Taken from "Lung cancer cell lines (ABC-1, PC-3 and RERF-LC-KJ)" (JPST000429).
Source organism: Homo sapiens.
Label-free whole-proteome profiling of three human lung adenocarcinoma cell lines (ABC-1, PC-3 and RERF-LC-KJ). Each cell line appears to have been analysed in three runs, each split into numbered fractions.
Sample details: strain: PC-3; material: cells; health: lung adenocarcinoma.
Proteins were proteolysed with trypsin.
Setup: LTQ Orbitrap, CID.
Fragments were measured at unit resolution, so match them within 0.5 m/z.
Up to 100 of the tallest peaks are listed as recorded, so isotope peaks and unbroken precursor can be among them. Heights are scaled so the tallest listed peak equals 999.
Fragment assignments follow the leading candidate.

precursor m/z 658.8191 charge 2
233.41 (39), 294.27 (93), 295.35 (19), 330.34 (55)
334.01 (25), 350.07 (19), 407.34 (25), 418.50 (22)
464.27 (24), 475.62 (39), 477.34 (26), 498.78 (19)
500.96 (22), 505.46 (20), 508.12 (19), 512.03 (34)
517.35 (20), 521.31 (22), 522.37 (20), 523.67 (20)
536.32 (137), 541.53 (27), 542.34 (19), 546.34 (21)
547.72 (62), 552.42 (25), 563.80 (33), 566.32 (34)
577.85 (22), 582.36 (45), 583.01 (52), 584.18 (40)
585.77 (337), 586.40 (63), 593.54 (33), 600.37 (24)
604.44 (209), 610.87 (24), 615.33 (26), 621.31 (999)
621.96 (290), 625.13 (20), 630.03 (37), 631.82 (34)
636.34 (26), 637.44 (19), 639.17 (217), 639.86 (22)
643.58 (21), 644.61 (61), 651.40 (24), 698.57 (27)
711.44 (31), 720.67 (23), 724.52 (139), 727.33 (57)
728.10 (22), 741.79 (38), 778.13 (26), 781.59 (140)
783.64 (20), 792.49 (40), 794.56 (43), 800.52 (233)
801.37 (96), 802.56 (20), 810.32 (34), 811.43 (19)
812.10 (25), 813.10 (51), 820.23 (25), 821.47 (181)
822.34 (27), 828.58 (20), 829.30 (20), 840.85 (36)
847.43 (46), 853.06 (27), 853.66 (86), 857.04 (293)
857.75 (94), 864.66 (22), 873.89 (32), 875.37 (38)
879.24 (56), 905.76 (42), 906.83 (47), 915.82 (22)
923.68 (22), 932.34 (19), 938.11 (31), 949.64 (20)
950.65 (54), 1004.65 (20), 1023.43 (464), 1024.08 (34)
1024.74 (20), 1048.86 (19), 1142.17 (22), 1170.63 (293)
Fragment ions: 294.27 (y3); 407.34 (y4); 464.27 (y5); 536.32 (b5); 724.52 (y7); 781.59 (y8); 853.66 (b8); 949.64 (y10); 1023.43 (b10); 1170.63 (b11)
Candidate sequences:
1. FYGPAGPYGIFAG: high, 99%
Modified residues: none
Monoisotopic mass: 1315.6237 Da
Mass error: -0.1 ppm
Intensity explained: 21%
Bond coverage: 7 of 12
Protein: Membrane-associated progesterone receptor component 2 (PGRMC2, O15173)
Protein positions: 136-148
Precursor neutral mass: 1315.624 Da
Residues the ladder does not order: F1-G3, P4-A5, P7-Y8, A12-G13